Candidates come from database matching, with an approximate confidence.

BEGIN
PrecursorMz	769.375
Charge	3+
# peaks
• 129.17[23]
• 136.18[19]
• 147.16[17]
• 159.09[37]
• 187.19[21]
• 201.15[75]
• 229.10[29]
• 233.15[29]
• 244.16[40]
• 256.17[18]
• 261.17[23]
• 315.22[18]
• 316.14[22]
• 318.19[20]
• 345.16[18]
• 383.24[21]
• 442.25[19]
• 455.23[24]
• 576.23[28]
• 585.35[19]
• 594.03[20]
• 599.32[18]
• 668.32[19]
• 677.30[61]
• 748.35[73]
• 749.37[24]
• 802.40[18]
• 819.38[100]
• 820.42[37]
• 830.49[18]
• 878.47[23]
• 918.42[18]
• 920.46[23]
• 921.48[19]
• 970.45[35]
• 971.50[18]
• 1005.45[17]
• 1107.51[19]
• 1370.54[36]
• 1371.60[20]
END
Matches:
1) DLNTFLHEPFSSVAATCQTPK (prob. 99%)
PTMs: none | Chemical formula: C102H156N26O33S | From protein: Ribonuclease 7 (RNASE7, Q9H1E1) | Location: 67-87 | Taxon: Homo sapiens | Order not fixed by the main ion series: D1-L2, N3-E8, P9-S11, C17-Q18
Ions assigned: 819.38 y8 | 201.15 a2 | 748.35 y7 | 677.30 y6 | 244.16 y2 | 820.42 y8 M+1 | 970.45 b8 | 229.10 b2 | 576.23 y5 | 749.37 y7 M+1 | 455.23 y4-18 | 129.17 y1-18 | 315.22 a3 | 971.50 b8 M+1 | 345.16 y3 | 918.42 y9 | 147.16 y1 | 1005.45 y10

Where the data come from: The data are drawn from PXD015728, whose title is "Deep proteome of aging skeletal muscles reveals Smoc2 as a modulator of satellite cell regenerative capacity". Source species: Homo sapiens. Cleavage enzyme: trypsin. MS/MS acquired on Orbitrap Fusion Lumos. Expect fragment mass errors of up to 0.5 m/z.